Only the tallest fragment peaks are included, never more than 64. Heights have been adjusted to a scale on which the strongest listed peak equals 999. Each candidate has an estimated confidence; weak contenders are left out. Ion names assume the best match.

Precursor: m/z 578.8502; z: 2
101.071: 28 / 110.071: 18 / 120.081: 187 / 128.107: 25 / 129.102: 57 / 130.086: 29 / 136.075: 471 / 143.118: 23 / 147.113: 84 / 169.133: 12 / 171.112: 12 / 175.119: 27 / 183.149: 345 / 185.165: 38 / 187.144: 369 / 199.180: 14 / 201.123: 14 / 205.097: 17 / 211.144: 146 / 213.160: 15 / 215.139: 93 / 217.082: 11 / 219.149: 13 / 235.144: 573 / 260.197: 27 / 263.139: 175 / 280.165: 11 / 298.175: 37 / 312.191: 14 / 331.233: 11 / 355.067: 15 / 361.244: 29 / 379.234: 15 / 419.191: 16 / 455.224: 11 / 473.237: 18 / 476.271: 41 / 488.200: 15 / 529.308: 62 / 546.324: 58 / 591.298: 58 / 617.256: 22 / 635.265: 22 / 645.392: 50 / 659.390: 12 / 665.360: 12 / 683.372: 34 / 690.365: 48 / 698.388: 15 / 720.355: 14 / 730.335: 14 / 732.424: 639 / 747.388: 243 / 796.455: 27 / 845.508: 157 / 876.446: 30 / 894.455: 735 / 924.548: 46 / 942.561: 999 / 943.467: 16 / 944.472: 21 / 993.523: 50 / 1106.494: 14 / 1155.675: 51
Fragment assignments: 147.11 y1, 260.20 y2, 331.23 y3, 546.32 y5, 645.39 y6, 732.42 y7, 845.51 y8, 942.56 y9, 215.14 b2, 312.19 b3, 129.10 y1-H2O, 130.09 y1-NH3, 924.55 y9-H2O, 187.14 a2, 183.15 int(LP-CO), 201.12 int(IS), 211.14 int(LP), 280.17 int(PIS-H2O), 298.18 int(PIS), 101.07 imm Q
ID: TLPISVSQAIK
Reliability: 0.99
PTMs: none; Formula: C52H93N13O16; Explained intensity: 49%; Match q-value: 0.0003; Precursor neutral mass: 1155.686 Da

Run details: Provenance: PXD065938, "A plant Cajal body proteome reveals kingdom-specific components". The sample is from Nicotiana benthamiana. Experimental condition: material: leaf nuclear fractions and isolated Cajal bodies; extract: fluorescence-activated sorted nuclei and particles, crosslink reversed; method: label-free, Orbitrap Exploris 480, top20 HCD; pooled peak list. Peptides were generated by digestion with trypsin. Processing: isotope clusters collapsed and converted to charge 1; other peaks left as measured.